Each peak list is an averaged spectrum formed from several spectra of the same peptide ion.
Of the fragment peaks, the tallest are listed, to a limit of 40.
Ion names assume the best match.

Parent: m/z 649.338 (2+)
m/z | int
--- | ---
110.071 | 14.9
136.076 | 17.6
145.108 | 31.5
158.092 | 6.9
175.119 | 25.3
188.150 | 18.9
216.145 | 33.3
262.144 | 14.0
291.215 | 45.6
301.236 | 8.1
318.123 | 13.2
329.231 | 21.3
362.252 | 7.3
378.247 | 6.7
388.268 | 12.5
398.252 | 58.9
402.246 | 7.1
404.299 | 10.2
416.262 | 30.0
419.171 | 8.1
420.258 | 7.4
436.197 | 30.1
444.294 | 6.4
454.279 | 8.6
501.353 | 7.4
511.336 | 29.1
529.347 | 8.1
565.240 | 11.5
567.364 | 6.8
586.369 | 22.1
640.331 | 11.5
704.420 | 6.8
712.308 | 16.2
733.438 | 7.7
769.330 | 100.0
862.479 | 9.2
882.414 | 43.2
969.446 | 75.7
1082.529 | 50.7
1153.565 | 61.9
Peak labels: 175.12 [y1], 436.20 [y3], 565.24 [y4], 712.31 [y5], 769.33 [y6], 882.41 [y7], 969.45 [y8], 1082.53 [y9], 216.15 [b1], 329.23 [b2], 416.26 [b3], 529.35 [b4], 586.37 [b5], 733.44 [b6], 862.48 [b7], 158.09 [y1-17], 318.12 [y2-17], 419.17 [y3-17], 398.25 [b3-18], 511.34 [b4-18], 188.15 [a1], 301.24 [a2], 388.27 [a3], 501.35 [a4], 640.33 [precursor-18(2+)], 145.11 [intact tag]
Peptide: (+144.10)-ALSIGFETC(+57.02)R
Assignment confidence: very high
Alternative assignments: -
Calculated monoisotopic mass: 1296.6618 Da
Share of listed intensity explained: 76%
Bonds covered: 8 of 9

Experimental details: Material from Plasmodium falciparum was analysed. Dissociation method: HCD.